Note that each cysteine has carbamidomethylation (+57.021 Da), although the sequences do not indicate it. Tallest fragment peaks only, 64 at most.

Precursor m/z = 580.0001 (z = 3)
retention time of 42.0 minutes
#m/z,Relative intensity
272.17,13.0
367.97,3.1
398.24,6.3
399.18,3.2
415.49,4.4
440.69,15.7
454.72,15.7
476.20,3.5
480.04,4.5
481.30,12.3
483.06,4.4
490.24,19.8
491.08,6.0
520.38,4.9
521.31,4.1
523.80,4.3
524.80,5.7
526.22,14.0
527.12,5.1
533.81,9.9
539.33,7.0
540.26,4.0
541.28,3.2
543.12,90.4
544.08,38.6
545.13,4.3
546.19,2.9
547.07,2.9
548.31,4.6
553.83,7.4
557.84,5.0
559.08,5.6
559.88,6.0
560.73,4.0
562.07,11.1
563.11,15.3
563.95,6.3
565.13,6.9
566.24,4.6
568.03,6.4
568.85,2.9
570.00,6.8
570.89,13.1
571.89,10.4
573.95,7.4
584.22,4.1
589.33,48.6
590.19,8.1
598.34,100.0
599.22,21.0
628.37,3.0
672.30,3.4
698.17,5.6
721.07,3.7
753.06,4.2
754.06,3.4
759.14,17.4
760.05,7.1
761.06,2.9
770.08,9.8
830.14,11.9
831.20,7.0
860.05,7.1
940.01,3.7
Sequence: KLIGATNPLASEPGTIR 0.50; or KIIGATNPLASEPGTIR 0.50
Measured neutral mass: 1736.978 Da
Fragment matches, assuming the first: 272.17 y5 2+ | 415.49 y8 2+ | 454.72 b9 2+ | 481.30 b10-H2O 2+ | 483.06 b5 | 490.24 b10 2+ | 526.22 y5-NH3 | 527.12 y5-NH3 M+1 | 533.81 b11 2+ | 543.12 y5 | 544.08 y5 M+1 | 584.22 b6 | 589.33 b12-H2O 2+ | 598.34 b12 2+ | 672.30 y6 | 698.17 b7 | 759.14 y7 | 760.05 y7 M+1 | 830.14 y8 | 831.20 y8 M+1

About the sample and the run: Digested with trypsin. The peptide ions were fragmented by CID. Fragments were measured at unit resolution, so match them within 0.5 m/z.